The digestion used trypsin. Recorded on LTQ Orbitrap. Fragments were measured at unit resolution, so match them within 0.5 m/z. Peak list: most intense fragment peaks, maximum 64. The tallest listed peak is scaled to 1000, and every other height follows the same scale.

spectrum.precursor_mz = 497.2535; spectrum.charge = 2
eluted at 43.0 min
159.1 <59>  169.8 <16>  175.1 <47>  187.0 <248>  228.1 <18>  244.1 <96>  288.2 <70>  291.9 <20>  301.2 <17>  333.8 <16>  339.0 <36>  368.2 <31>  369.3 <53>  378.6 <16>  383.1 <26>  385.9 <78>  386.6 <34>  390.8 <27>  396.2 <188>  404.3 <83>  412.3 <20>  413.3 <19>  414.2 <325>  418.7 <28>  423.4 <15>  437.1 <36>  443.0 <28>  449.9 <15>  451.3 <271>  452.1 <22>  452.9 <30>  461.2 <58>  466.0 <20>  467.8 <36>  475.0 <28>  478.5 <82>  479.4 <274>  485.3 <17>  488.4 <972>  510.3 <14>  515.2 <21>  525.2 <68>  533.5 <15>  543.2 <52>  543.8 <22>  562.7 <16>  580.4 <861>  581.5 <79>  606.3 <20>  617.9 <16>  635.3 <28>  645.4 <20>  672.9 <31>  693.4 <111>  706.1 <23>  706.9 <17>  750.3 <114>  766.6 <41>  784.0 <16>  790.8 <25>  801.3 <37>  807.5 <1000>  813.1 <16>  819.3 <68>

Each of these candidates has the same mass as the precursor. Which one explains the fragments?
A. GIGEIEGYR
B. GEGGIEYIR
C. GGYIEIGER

B, which is GEGGIEYIR. Matched b and y ion counts: 5 for A, 15 for B and 3 for C.

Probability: 0.99
What each peak is: y1 175.1, y2 288.2, y3 451.3, y4 580.4, y5 693.4, y6 750.3, y7 807.5, y7++ 404.3, b2 187.0, b3 244.1, b5 414.2, b6 543.2, b8 819.3, b5-H2O 396.2, b6-H2O 525.2, b8-H2O 801.3, a2 159.1, parent-H2O++ 488.4, y4 M+1 581.5